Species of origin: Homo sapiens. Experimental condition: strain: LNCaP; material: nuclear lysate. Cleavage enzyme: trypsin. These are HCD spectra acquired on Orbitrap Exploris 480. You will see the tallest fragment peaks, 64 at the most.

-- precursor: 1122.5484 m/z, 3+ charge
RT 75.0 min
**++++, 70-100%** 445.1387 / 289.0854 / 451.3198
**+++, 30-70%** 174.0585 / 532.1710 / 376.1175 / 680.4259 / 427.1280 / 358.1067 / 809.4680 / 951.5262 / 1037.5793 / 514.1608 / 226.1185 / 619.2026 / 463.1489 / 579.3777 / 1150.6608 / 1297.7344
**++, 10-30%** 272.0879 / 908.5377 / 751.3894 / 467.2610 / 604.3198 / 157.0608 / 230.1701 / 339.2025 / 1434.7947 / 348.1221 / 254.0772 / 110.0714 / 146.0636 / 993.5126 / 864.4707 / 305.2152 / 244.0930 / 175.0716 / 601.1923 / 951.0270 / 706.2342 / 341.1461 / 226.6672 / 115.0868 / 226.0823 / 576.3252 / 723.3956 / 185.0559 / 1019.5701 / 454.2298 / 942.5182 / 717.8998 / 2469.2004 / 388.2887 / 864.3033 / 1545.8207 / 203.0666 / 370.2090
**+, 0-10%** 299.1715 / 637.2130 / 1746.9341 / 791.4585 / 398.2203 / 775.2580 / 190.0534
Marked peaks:
- 451.3198: y1 +K(+304.21)
- 579.3777: y2 +Q
- 680.4259: y3 +T
- 809.4680: y4 +E
- 908.5377: y5 +V
- 1037.5793: y6 +E
- 1150.6608: y7 +I
- 1297.7344: y8 +F
- 1434.7947: y9 +H
- 717.8998: y9^2+
- 951.0270: y13^2+
- 174.0585: b1 +(+42.01)-M
- 289.0854: b2 +D
- 376.1175: b3 +S
- 463.1489: b4 +S
- 637.2130: b6 +SS
- 791.4585: y4-H2O
- 1019.5701: y6-H2O
- 1545.8207: y10-NH3
- 942.5182: y13-NH3^2+
- 358.1067: b3-H2O
- 445.1387: b4-H2O
- 532.1710: b5-H2O
- 619.2026: b6-H2O
- 706.2342: b7-H2O
- 864.3033: b9-H2O
- 146.0636: a1
- 348.1221: a3
- 157.0608: int(SS-H2O)
- 175.0716: int(SS)
- 185.0559: int(DS-H2O)
- 203.0666: int(DS)
- 226.1185: int(PQ)
- 299.1715: int(AGLG)
- 339.2025: int(PQL)
- 341.1461: int(DPQ)
- 370.2090: int(QLQ)
- 398.2203: int(HFI)
- 454.2298: int(DPQL)
- 467.2610: int(PQLQ)
- 604.3198: int(PQLQH)
- 751.3894: int(PQLQHF)
- 110.0714: imm H
- 305.2152: tag ion
Assignment: (+42.01)-MDSSSSSSAAGLGAVDPQLQHFIEVETQK(+304.21) [very strong, 99%]
Formula: C137[13C]7H230N36[15N]2O52S; Calculated mass: 3364.6418 Da; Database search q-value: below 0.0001; Protein match: Mitochondrial import inner membrane translocase subunit Tim8 A (TIMM8A, O60220); Protein positions: 1-29; Species: Homo sapiens